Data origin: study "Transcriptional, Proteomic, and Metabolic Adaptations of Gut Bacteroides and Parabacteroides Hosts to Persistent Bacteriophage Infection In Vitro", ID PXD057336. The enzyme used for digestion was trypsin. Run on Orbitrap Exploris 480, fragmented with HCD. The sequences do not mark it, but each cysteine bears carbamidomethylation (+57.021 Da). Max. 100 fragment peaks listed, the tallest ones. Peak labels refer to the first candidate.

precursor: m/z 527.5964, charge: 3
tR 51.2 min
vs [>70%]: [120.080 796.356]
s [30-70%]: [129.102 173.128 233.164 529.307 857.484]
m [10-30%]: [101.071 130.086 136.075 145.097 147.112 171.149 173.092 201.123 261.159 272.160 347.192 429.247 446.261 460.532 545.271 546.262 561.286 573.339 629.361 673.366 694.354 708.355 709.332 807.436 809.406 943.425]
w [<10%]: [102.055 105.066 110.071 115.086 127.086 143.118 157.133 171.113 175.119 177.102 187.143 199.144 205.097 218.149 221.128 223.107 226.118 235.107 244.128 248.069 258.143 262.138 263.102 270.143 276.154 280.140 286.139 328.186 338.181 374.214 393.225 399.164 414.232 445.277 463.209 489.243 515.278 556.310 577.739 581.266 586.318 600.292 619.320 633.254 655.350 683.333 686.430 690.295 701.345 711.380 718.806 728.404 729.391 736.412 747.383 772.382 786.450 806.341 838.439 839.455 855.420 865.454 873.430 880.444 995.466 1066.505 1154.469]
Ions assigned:
147.112 y1 +K
276.154 y2 +E
347.192 y3 +A
446.261 y4 +V
561.286 y5 +D
708.355 y6 +F
809.406 y7 +T
880.444 y8 +A
995.466 y9 +D
1066.505 y10 +A
173.092 b2 +TA
515.278 b5 +DKV
258.143 b5(2+)
586.318 b6 +A
701.345 b7 +D
772.382 b8 +A
873.430 b9 +T
129.102 y1-H2O
130.086 y1-NH3
683.333 b7-H2O
855.420 b9-H2O
709.332 b14-NH3(2+)
145.097 a2
286.139 int(VAD)
414.232 int(ADKV)
102.055 Imm-E
120.080 Imm-F
Matches:
#1 TADKVADATFDVAEK [99%]
PTMs: none
Molecular formula: C68H109N17O26
Monoisotopic mass: 1579.7730 Da
Error: -3.5 ppm
Residues whose order the peaks leave open: T1-A2, D3-V5
Probable second peptide in the scan: AAHLPEQM[+15.9949]IQNIAK, charge 3, m/z 527.28; its peaks: y2 218.149, b3 280.140, b4 393.225, y4 445.277, y5 573.339, b6 619.320